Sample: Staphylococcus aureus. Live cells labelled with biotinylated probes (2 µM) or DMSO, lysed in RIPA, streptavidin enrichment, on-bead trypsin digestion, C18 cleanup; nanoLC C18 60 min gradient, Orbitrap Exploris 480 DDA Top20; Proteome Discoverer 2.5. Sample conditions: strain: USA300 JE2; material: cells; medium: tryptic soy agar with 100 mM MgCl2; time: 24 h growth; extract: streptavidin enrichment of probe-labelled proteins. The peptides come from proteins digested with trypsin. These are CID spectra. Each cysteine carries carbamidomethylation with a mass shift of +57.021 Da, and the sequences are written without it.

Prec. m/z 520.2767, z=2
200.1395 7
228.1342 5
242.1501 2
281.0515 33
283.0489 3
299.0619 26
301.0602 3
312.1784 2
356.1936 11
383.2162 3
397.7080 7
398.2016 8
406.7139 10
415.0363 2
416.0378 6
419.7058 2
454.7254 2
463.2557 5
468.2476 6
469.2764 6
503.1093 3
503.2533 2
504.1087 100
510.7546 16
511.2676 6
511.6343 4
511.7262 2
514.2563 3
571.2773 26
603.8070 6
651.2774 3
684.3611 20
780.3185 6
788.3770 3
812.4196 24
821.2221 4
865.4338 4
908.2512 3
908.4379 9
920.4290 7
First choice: NIQIGMAHR
ID confidence: very strong, 99%
Elemental formula: C43H74N16O12S; Theoretical neutral mass: 1038.5393 Da; Mass error: -0.4 ppm; Intensity explained: 35%; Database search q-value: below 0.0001; Measured neutral mass: 1038.539 Da; Residues the ladder does not order: none
Interpreted peaks:
200.1395 7 a2
228.1342 5 b2
242.1501 2 n/a
281.0515 33 n/a
283.0489 3 n/a
299.0619 26 n/a
301.0602 3 n/a
312.1784 2 y2
356.1936 11 b3
383.2162 3 y3
397.7080 7 n/a
398.2016 8 y7-NH3 2+
406.7139 10 y7 2+
415.0363 2 n/a
416.0378 6 n/a
419.7058 2 n/a
454.7254 2 n/a
463.2557 5 y8 2+
468.2476 6 n/a
469.2764 6 b4
503.1093 3 n/a
503.2533 2 n/a
504.1087 100 n/a
510.7546 16 n/a
511.2676 6 p-H2O 2+
511.6343 4 n/a
511.7262 2 n/a
514.2563 3 y4
571.2773 26 y5
603.8070 6 n/a
651.2774 3 n/a
684.3611 20 y6
780.3185 6 n/a
788.3770 3 n/a
812.4196 24 y7
821.2221 4 n/a
865.4338 4 b8
908.2512 3 n/a
908.4379 9 n/a
920.4290 7 n/a